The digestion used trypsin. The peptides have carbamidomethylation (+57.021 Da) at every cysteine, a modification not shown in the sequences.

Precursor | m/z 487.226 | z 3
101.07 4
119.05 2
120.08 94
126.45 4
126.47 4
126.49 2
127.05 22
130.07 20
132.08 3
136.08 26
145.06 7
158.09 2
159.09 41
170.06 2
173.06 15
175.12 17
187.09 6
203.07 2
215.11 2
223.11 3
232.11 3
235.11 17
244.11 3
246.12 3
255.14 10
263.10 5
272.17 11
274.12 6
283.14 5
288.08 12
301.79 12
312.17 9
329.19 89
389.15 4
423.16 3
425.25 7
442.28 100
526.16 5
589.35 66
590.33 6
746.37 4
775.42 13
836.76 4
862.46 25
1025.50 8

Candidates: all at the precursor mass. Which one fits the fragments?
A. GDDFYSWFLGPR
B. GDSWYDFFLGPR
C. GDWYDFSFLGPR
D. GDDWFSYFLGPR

A, peptide GDDFYSWFLGPR.

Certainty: secure, 99%
Interpreted peaks: 120.08 is imm(F) | 136.08 is imm(Y) | 145.06 is a_2 | 158.09 is y_1-NH3 | 159.09 is imm(W) | 173.06 is b_2 | 175.12 is y_1 | 235.11 is int(DF-CO) | 246.12 is int(SW-CO) | 255.14 is y_2-NH3 | 263.10 is int(DF) | 272.17 is y_2 | 274.12 is int(SW) | 288.08 is b_3 | 312.17 is y_3-NH3 | 329.19 is y_3 | 425.25 is y_4-NH3 | 442.28 is y_4 | 589.35 is y_5 | 775.42 is y_6 | 862.46 is y_7